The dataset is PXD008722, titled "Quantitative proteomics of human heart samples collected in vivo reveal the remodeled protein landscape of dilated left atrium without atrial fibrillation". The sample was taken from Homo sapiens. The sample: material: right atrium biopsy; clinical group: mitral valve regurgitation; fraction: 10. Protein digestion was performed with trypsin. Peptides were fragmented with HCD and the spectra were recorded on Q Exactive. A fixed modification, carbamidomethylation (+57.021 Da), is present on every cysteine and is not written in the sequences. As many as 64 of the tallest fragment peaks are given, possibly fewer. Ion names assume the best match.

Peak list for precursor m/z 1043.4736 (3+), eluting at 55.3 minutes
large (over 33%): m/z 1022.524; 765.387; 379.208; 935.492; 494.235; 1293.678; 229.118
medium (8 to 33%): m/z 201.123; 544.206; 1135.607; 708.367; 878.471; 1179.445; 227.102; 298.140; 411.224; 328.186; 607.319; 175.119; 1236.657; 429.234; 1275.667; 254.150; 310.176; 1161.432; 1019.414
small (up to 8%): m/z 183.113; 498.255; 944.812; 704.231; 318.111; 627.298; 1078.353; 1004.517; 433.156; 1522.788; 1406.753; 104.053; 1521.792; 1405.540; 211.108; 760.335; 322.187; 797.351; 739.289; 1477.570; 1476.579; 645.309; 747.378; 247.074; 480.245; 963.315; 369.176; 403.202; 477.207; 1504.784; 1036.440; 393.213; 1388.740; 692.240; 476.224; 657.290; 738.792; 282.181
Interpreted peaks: [(175.119, "y1 +R"), (322.187, "y2 +F"), (379.208, "y3 +G"), (494.235, "y4 +D"), (607.319, "y5 +L"), (708.367, "y6 +T"), (765.387, "y7 +G"), (878.471, "y8 +I"), (935.492, "y9 +G"), (1022.524, "y10 +S"), (1135.607, "y11 +L"), (1236.657, "y12 +T"), (1293.678, "y13 +G"), (1406.753, "y14 +L"), (1521.792, "y15 +D"), (229.118, "b2 +EV"), (328.186, "b3 +V"), (429.234, "b4 +T"), (645.309, "b6 +SE"), (760.335, "b7 +D"), (1019.414, "b10 +GSD"), (1179.445, "b11 +C"), (1405.540, "b13 +PE"), (1476.579, "b14 +A"), (476.224, "y4-H2O"), (477.207, "y4-NH3"), (747.378, "y7-H2O"), (1004.517, "y10-H2O"), (1275.667, "y13-H2O"), (1388.740, "y14-H2O"), (211.108, "b2-H2O"), (310.176, "b3-H2O"), (411.224, "b4-H2O"), (498.255, "b5-H2O"), (627.298, "b6-H2O"), (1161.432, "b11-H2O"), (201.123, "a2"), (227.102, "int. PE"), (247.074, "int. MD"), (298.140, "int. PEA"), (318.111, "int. AMD"), (433.156, "int. TSED"), (544.206, "int. PEAMD"), (657.290, "int. PEAMDL"), (104.053, "Imm-M"), (1522.788, "y15 iso1")]
Putative IDs:
1. EVVTSEDGSDCPEAMDLGTLSGIGTLDGFR, probability 0.99
Modified residues: only the fixed ones
Chemical formula: C129H206N34O52S2
Theoretical neutral mass: 3127.3962 Da
Error: +0.9 ppm
Intensity explained: 89%
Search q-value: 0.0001
Organism: Homo sapiens
Order not shown by the fragments: E1-V2, S5-E6, G8-D10, P12-E13